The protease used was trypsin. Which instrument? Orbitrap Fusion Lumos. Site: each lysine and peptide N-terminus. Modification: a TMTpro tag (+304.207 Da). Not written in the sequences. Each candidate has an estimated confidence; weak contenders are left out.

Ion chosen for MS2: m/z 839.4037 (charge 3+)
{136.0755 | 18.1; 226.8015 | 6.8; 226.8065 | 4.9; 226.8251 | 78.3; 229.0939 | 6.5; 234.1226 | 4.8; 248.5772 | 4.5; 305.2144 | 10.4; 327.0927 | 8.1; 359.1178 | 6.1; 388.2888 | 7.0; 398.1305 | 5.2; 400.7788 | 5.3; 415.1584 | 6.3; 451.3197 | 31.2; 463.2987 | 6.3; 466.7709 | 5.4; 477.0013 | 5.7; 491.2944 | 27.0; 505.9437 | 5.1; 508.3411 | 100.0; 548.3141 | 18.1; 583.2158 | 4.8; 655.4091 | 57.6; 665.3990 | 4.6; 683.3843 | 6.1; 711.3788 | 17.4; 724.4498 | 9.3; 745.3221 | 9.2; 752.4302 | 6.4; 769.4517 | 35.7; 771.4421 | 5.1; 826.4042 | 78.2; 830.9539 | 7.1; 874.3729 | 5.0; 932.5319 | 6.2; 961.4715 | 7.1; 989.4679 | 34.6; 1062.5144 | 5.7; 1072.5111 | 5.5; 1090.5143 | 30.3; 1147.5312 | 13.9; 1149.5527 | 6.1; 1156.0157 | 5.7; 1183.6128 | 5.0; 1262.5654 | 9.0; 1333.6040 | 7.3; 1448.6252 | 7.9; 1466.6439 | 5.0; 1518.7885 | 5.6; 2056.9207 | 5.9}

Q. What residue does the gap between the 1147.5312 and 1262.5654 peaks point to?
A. The gap comes to 115.0342. The residue that fits is asparagine (N) with deamidation, residue mass 115.0269.

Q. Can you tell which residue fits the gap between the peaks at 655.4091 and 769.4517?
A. Taking the difference yields 114.0426, in agreement with asparagine (N), residue mass 114.0429.

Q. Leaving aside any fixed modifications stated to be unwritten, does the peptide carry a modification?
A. Yes. Reportable: deamidation on N8.

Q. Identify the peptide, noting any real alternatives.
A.
  WGYDYTGN(deam)ADNNANFGK, probability 98%

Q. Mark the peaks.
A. 136.0755 Imm-Y; 229.0939 internal NN; 305.2144 cleaved tag; 359.1178 internal GN(deam)AD; 415.1584 internal ADNN; 451.3197 y1; 463.2987 a1; 491.2944 b1; 508.3411 y2; 548.3141 b2; 655.4091 y3; 683.3843 a3; 711.3788 b3; 752.4302 y4-NH3; 769.4517 y4; 826.4042 b4; 961.4715 a5; 989.4679 b5; 1062.5144 a6; 1072.5111 b6-H2O; 1090.5143 b6; 1147.5312 b7; 1262.5654 b8; 1333.6040 b9; 1448.6252 b10

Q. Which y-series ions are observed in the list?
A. y1, y2, y3 and y4.

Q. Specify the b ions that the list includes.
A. b1, b2, b3, b4, b5, b6, b7, b8, b9 and b10.

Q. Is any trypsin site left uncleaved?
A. It has none.